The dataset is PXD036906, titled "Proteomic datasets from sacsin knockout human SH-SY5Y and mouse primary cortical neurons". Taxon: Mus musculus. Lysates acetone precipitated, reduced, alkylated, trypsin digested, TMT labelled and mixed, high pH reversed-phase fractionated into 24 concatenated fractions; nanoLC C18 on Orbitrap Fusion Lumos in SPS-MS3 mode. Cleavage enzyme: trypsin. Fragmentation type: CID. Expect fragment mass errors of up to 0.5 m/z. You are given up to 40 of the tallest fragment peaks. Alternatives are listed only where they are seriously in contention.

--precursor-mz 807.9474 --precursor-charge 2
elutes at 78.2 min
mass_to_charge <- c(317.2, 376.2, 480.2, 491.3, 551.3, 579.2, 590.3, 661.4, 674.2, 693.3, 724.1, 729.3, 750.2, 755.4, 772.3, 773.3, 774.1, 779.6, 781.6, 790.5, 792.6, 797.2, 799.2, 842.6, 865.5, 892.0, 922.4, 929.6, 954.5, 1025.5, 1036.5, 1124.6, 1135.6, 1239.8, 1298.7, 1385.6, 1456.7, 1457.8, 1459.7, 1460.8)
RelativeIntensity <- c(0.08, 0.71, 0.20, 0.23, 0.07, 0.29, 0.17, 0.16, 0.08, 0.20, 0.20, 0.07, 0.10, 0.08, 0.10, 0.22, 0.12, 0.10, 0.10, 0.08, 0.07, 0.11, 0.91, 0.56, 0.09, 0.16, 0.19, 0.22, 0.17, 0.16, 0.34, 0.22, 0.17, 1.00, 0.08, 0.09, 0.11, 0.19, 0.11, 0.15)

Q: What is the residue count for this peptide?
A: Peptide length = 11 residues.

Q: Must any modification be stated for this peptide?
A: Yes, record a TMT 6/10/11-plex tag on the N-terminus and a TMT 6/10/11-plex tag on K11.

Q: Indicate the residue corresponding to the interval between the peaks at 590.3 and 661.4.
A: The spacing comes out at 71.1. That corresponds to alanine (A), residue mass 71.0.

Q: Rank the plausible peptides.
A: (tmt)-SYVNGGFAVDK(tmt) 99%

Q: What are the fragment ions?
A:
m/z 376.2: y1 +K(tmt)
m/z 491.3: y2 +D
m/z 590.3: y3 +V
m/z 661.4: y4 +A
m/z 865.5: y6 +GF
m/z 922.4: y7 +G
m/z 1036.5: y8 +N
m/z 1135.6: y9 +V
m/z 1298.7: y10 +Y
m/z 317.2: b1 +(tmt)-S
m/z 480.2: b2 +Y
m/z 579.2: b3 +V
m/z 693.3: b4 +N
m/z 954.5: b7 +GGF
m/z 1025.5: b8 +A
m/z 1124.6: b9 +V
m/z 1239.8: b10 +D
m/z 790.5: y5-H2O
m/z 551.3: a3
m/z 799.2: parent-H2O 2+

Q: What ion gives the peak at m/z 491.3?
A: mz=491.3; ion=y2; description=the last 2 residues (DK), charge 1+